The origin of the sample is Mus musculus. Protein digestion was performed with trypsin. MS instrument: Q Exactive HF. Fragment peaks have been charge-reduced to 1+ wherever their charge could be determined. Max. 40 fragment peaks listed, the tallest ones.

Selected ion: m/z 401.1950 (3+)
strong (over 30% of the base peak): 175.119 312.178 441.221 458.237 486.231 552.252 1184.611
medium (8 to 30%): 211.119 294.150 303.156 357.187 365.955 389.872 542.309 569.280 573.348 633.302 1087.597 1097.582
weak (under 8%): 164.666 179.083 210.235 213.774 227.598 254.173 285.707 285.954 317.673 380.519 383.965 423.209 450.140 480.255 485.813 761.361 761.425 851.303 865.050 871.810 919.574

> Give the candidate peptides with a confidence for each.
{"AREEFQEHR": 0.99}

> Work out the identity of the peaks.
y1	175.119
b2-NH3	211.119
y2	312.178
b3	357.187
y3-H2O	423.209
y3	441.221
a4	458.237
b4	486.231
y4-NH3	552.252
y4	569.280
b5	633.302
b6	761.361

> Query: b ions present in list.
b3, b4, b5 and b6.